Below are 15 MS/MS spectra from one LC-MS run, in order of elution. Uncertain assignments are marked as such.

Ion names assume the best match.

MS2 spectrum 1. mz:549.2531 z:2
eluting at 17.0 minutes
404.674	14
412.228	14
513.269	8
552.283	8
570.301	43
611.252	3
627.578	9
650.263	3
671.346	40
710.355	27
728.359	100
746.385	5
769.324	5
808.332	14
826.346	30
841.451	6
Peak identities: {"404.674": "y8-H2O++", "412.228": "y4-H3PO4", "513.269": "y5-H3PO4", "570.301": "y6-H3PO4", "611.252": "y5", "650.263": "y6-H2O", "671.346": "y7-H3PO4", "728.359": "b9-H3PO4", "769.324": "y7", "808.332": "b9-H2O", "826.346": "b9", "841.451": "y9-H3PO4"}
Likeliest peptide: ASLGTGTAS(+79.97)PR (95%); alternatively ASLGTGT(+79.97)ASPR (5%)
Formula: C41H73N14O19P
Share of listed intensity explained: 85%
Residues whose order the peaks leave open: A1-G4, T5-G6, T7-S9, P10-R11

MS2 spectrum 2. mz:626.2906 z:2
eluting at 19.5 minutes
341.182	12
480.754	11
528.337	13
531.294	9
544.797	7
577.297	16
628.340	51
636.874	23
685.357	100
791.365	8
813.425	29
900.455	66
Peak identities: {"341.182": "b4-H3PO4", "531.294": "y5", "577.297": "prec-H3PO4++", "628.340": "y6", "685.357": "y7", "813.425": "y8", "900.455": "y9"}
Likeliest peptide: AS(+79.97)ISQGPPTASR (90%)
Formula: C48H83N16O21P
Share of listed intensity explained: 82%
Residues whose order the peaks leave open: A1-I3, P8-R12

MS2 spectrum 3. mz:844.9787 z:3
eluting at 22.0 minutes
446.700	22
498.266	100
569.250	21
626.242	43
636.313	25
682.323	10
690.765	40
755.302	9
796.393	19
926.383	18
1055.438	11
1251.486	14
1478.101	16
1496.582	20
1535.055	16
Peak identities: {"446.700": "b7++", "498.266": "y4", "626.242": "b10++", "682.323": "y6-H3PO4", "690.765": "b11++", "755.302": "b12++", "926.383": "y8-H3PO4", "1055.438": "y9-H3PO4", "1251.486": "b10"}
Likeliest peptide: HFFHHADEDDEEEDDS(+79.97)PPER (90%)
Formula: C103H138N29O45P
Share of listed intensity explained: 70%
Residues whose order the peaks leave open: H1-D7, E8-D10, E13-S16, P17-R20

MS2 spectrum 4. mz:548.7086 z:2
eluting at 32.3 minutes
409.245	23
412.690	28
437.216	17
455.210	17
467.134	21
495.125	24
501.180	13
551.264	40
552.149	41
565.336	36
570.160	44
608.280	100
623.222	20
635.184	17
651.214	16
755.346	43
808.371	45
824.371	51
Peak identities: {"412.690": "y7-H3PO4++", "437.216": "y3", "551.264": "y4", "608.280": "y5", "755.346": "y6", "824.371": "y7-H3PO4"}
Likeliest peptide: SSS(+79.97)FGNFDR (95%)
Formula: C43H62N13O19P
Share of listed intensity explained: 47%
Residues whose order the peaks leave open: S1-S3, F7-R9

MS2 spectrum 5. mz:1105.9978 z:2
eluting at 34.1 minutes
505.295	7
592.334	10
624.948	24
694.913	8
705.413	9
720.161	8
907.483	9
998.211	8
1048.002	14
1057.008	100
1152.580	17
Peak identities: {"505.295": "y5", "592.334": "y6", "705.413": "y7", "907.483": "y9", "1057.008": "prec-H3PO4++", "1152.580": "y12"}
Likeliest peptide: KGSSSS(+79.97)VC(+57.02)SVASSSDISLGSTK (10%); alternatively KGSSS(+79.97)SVC(+57.02)SVASSSDISLGSTK (10%); alternatively KGSS(+79.97)SSVC(+57.02)SVASSSDISLGSTK (10%); alternatively KGS(+79.97)SSSVC(+57.02)SVASSSDISLGSTK (10%)

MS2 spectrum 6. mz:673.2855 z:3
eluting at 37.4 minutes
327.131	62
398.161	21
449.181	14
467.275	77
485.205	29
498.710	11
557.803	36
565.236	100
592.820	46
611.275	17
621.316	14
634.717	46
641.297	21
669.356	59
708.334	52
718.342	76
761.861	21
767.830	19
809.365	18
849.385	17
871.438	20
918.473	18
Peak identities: {"327.131": "b3", "398.161": "b4", "485.205": "b5", "557.803": "y11-H3PO4++", "565.236": "y5", "641.297": "y12-H3PO4++", "718.342": "y14-H3PO4++", "761.861": "y15-H3PO4++", "918.473": "y9-H3PO4"}
Likeliest peptide: (-17.03)-QNTASPGS(+79.97)PVNSHLPGS(+79.97)PK (85%)
Formula: C79H126N24O34P2
Share of listed intensity explained: 48%
Residues whose order the peaks leave open: Q1-T3, P6-L14, P15-K19

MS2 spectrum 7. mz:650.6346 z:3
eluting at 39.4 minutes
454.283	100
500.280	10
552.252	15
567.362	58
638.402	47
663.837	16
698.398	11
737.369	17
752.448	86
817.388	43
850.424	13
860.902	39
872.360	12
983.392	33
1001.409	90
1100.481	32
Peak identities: {"454.283": "y4-H3PO4", "552.252": "y4", "567.362": "y5-H3PO4", "638.402": "y6-H3PO4", "752.448": "y7-H3PO4", "850.424": "y7", "872.360": "b9", "983.392": "b10-H2O", "1001.409": "b10", "1100.481": "b11"}
Likeliest peptide: SGQGFHGNSEVNAILS(+79.97)PR (90%)
Formula: C79H125N26O30P
Share of listed intensity explained: 78%
Residues whose order the peaks leave open: S1-S9, N12-I14, L15-R18

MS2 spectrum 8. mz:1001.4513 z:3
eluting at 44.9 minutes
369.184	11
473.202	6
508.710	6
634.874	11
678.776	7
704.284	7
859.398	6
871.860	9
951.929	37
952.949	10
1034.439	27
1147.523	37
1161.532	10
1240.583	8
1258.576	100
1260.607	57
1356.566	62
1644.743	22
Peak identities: {"473.202": "b10-H2O++", "678.776": "y12++", "704.284": "b7", "1034.439": "b11", "1147.523": "b12", "1161.532": "y11-H3PO4", "1258.576": "y12-H3PO4", "1260.607": "b13", "1356.566": "y12"}
Likeliest peptide: NKDSGSDTASAIIPSTTPSVDS(+79.97)DDESVVK (25%); alternatively NKDSGSDTASAIIPSTTPSVDSDDES(+79.97)VVK (25%); alternatively NKDSGSDTASAIIPSTTPS(+79.97)VDSDDESVVK (10%)

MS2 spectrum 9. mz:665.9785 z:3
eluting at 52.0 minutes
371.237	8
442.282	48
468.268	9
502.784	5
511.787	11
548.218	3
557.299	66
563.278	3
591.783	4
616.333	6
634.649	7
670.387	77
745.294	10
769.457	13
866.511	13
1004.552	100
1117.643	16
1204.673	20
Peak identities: {"371.237": "y3", "442.282": "y4", "468.268": "y9-H3PO4++", "511.787": "y10-H3PO4++", "548.218": "b6", "557.299": "y5", "670.387": "y6", "745.294": "b8-H2O", "769.457": "y7", "866.511": "y8"}
Likeliest peptide: AGMSSNQSISS(+79.97)PVLDAVPR (85%); alternatively AGMSSNQSIS(+79.97)SPVLDAVPR (10%)
Formula: C79H135N24O32PS
Share of listed intensity explained: 61%
Residues whose order the peaks leave open: A1-N6, Q7-S11, V17-R19

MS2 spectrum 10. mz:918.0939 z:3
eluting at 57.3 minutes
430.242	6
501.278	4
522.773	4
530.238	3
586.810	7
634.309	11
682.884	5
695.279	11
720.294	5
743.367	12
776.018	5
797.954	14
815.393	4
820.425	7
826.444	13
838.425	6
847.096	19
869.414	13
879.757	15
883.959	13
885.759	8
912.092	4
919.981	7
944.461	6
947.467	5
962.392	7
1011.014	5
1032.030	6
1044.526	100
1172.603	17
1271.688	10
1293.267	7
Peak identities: {"522.773": "y9++", "586.810": "y10++", "695.279": "b7-H3PO4", "797.954": "y14++", "912.092": "prec-H2O+++", "947.467": "y8", "1044.526": "y9", "1172.603": "y10", "1271.688": "y11"}
Likeliest peptide: TGS(+79.97)DHTNPTS(+79.97)PLLVKPSDLLEENK (30%); alternatively TGSDHT(+79.97)NPTS(+79.97)PLLVKPSDLLEENK (20%); alternatively T(+79.97)GSDHTNPTS(+79.97)PLLVKPSDLLEENK (15%); alternatively TGSDHTNPT(+79.97)S(+79.97)PLLVKPSDLLEENK (10%)

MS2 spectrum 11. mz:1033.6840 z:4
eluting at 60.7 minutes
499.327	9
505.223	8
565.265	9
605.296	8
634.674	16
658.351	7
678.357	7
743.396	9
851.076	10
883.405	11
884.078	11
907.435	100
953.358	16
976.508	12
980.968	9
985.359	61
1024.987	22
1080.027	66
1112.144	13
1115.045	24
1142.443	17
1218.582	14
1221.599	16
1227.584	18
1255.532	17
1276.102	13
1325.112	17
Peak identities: {"499.327": "y4", "505.223": "b4", "605.296": "y16+++", "743.396": "y6", "883.405": "y23+++", "907.435": "y16++", "980.968": "y17++", "1080.027": "y19++", "1221.599": "y10", "1276.102": "y22++"}
Likeliest peptide: IFDEVM(+15.99)GC(+57.02)FSDS(+79.97)PPQS(+79.97)PTFPEAGHTSLYDEDKVPR (55%); alternatively IFDEVM(+15.99)GC(+57.02)FS(+79.97)DS(+79.97)PPQSPTFPEAGHTSLYDEDKVPR (15%); alternatively IFDEVM(+15.99)GC(+57.02)FS(+79.97)DSPPQS(+79.97)PTFPEAGHTSLYDEDKVPR (15%)

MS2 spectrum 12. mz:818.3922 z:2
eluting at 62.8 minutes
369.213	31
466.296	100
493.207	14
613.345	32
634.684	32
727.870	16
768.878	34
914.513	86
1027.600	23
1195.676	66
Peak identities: {"369.213": "int(PALS)", "613.345": "y5", "914.513": "y8", "1027.600": "y9", "1195.676": "y11"}
Likeliest peptide: EGSS(+79.97)PALSTLFPPPR (75%); alternatively EGS(+79.97)SPALSTLFPPPR (15%)

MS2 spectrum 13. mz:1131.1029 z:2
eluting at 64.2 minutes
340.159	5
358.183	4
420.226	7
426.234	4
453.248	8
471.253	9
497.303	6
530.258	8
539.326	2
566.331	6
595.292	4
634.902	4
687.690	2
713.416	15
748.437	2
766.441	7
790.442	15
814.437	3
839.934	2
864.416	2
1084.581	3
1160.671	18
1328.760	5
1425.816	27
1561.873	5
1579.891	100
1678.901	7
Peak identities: {"340.159": "b5-H2O", "420.226": "int(PGPPA)", "453.248": "b6-H2O", "471.253": "b6", "497.303": "y5-H3PO4", "566.331": "b7-H2O", "595.292": "y5", "713.416": "y15-H3PO4++", "766.441": "y8-H3PO4", "790.442": "y17-H3PO4++", "864.416": "y8", "1160.671": "y12-H3PO4", "1328.760": "y14-H3PO4", "1425.816": "y15-H3PO4", "1579.891": "y17-H3PO4"}
Likeliest peptide: AGGTALLPGPPAPSPLPATPLS(+79.97)AK (75%); alternatively AGGTALLPGPPAPSPLPAT(+79.97)PLSAK (15%)

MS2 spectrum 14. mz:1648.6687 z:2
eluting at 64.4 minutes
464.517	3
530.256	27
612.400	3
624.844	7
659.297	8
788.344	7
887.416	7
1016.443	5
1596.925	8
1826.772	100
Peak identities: {"530.256": "y4", "659.297": "y5", "788.344": "y6", "887.416": "y7", "1016.443": "y8", "1826.772": "y15-H3PO4"}
Likeliest peptide: YQDEVFGGFVTEPQEES(+79.97)EEEVEEPEER (60%)

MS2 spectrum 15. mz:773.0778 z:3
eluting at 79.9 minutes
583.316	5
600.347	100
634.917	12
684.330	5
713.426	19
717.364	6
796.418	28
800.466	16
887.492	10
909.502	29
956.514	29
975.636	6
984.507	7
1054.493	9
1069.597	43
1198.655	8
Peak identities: {"583.316": "y5-NH3", "600.347": "y5", "713.426": "y6", "796.418": "b9", "800.466": "y7", "887.492": "y8", "909.502": "b10", "956.514": "y9-H3PO4", "1054.493": "y9", "1069.597": "y10-H3PO4"}
Likeliest peptide: LLGPSAAADILQLS(+79.97)SSLPLQSR (85%)
Formula: C98H170N27O35P
Share of listed intensity explained: 87%
Residues whose order the peaks leave open: L1-D9, L11-L13, P18-R22

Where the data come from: The biological source of the sample is Homo sapiens. The sample: strain: MV4-11; material: acute myeloid leukaemia cell line cells; health: acute myeloid leukaemia; treatment: cytarabine; dose: 2 µM; time: 6 h; extract: phosphopeptide enrichment (TiO2). Peptides were generated by digestion with trypsin. The instrument in this experiment was Q Exactive.